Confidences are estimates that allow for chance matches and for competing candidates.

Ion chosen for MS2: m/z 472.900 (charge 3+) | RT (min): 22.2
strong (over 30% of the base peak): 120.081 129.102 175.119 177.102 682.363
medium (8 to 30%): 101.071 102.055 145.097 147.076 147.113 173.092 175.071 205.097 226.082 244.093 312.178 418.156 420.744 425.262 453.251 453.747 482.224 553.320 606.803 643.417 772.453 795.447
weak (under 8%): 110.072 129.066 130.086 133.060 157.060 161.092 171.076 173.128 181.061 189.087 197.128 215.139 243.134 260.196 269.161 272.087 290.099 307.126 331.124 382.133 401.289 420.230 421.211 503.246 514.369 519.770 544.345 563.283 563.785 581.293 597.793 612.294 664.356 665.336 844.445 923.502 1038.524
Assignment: GFSSDQIEQLHR
Match confidence: 99%
Close rivals: n/a
Modifications: none
Molecular formula: C60H93N19O21
Intensity explained: 70%
Source protein: Calcineurin B homologous protein 3 (TESC, Q96BS2)
Organism: Homo sapiens
Precursor neutral mass: 1415.678 Da
Residues the ladder does not order: G1-F2
Assigned peaks: 175.119: y1, 312.178: y2, 425.262: y3, 553.320: y4, 682.363: y5, 795.447: y6, 923.502: y7, 1038.524: y8, 519.770: y8^2+, 563.283: y9^2+, 606.803: y10^2+, 205.097: b2, 664.356: y5-H2O, 665.336: y5-NH3, 453.251: y7-H2O^2+, 453.747: y7-NH3^2+, 597.793: y10-H2O^2+, 177.102: a2, 147.076: int SS-CO, 157.060: int SS-H2O, 175.071: int SS, 215.139: int IE-CO, 243.134: int IE, 244.093: int DQ, 272.087: int SSD-H2O, 290.099: int SSD, 331.124: int SDQ, 418.156: int SSDQ, 101.071: immonium Q, 102.055: immonium E, 110.072: immonium H, 120.081: immonium F, 563.785: y9^2+ iso1

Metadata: This one is from Homo sapiens. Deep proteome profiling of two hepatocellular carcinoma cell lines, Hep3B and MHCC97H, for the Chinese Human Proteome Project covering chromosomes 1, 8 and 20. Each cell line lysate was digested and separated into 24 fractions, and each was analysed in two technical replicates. The sample: run type: fraction series; strain: Hep3B; material: cells; health: hepatocellular carcinoma; method: Q Exactive, data-dependent LC-MS/MS; fraction: fraction 2. The method of fragmentation was HCD.